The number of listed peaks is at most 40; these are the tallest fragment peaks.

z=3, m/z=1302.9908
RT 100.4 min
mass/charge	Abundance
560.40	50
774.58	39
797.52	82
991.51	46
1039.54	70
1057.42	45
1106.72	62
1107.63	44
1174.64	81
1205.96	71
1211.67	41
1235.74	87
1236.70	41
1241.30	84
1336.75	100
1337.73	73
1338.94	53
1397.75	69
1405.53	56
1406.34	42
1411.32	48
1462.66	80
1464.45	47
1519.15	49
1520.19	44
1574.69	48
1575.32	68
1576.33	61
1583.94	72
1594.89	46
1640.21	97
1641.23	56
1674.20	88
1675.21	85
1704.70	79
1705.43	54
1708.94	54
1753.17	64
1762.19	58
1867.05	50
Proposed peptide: NAAENGAIQNLIKEEAFLGITDEKTEGQFVDLTGNR isolated at M+1
Assignment confidence: 80%
Observed mass: 3905.951 Da (M+1 peak)
Annotation: 1336.75 (y12), 1640.21 (y29(2+)), 1674.20 (b31(2+)), 1235.74 (y11), 1241.30 (y34(3+)), 797.52 (y14(2+)), 1174.64 (y32(3+)), 1462.66 (y26(2+)), 1106.72 (y10), 1708.94 (y15), 560.40 (y5), 1107.63 (y10 isotope), 1236.70 (y11 isotope), 774.58 (y7)

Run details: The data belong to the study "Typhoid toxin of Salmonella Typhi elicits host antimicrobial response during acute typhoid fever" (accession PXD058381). Taxon: Homo sapiens. Recorded for this sample: material: blood plasma, immunodepleted of 14 abundant proteins. Proteolysis: trypsin. The mass spectrometer used was LTQ Orbitrap Elite, with CID as the fragmentation method. Fragment m/z values are accurate only to about 0.5.